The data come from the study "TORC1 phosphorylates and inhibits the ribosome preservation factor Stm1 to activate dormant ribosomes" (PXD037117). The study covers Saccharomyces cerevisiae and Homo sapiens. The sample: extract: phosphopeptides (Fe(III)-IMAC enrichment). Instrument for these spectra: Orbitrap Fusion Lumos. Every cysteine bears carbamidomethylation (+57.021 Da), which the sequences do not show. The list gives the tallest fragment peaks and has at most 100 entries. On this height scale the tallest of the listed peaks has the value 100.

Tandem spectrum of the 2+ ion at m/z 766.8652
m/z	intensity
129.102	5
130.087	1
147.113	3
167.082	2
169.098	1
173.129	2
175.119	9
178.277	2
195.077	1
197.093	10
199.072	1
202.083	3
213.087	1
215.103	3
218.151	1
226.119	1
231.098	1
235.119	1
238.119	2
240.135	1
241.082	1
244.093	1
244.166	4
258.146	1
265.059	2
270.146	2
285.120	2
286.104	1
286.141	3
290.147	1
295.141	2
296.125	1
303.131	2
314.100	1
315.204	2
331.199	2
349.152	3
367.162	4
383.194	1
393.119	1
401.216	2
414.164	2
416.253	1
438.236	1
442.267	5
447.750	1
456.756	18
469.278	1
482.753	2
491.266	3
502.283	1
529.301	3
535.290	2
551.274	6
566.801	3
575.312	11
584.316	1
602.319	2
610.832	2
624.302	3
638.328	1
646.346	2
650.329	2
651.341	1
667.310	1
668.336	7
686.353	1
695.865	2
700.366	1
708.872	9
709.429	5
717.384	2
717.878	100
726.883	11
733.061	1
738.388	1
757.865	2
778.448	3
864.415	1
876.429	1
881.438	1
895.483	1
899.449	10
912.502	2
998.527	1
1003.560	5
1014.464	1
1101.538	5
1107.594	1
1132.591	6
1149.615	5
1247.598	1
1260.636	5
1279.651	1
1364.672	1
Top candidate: (+42.01)-TAAPAS(+79.97)PQQIRDR 0.99
Calculated monoisotopic mass: 1531.7144 Da | Mass error: +0.9 ppm | Share of listed intensity explained: 54% | Bond coverage: 6 of 12 | Stretches of unproven order: T1-A2, A5-S6, P7-R11
Identified fragments: 169.098 [internal-AP]; 175.119 [y1+]; 197.093 [b2-H2O+]; 215.103 [b2+]; 226.119 [internal-PQ]; 240.135 [internal-AAP]; 258.146 [a3+]; 265.059 [internal-S(+79.97)P]; 286.141 [b3+]; 290.147 [y2+]; 383.194 [b4+]; 393.119 [internal-S(+79.97)PQ]; 447.750 [y7-H2O++]; 456.756 [y7++]; 491.266 [y8-H3PO4++]; 575.312 [y10-H3PO4++]; 610.832 [y11-H3PO4++]; 624.302 [y10++]; 646.346 [y12-H3PO4++]; 717.878 [precursor-H3PO4++]; 738.388 [internal-PQQIRD]; 757.865 [precursor-H2O++]; 876.429 [b9-H3PO4+]; 895.483 [y7-NH3+]; 912.502 [y7+]; 1149.615 [y10-H3PO4+]; 1247.598 [y10+]; 1260.636 [b12-H3PO4+]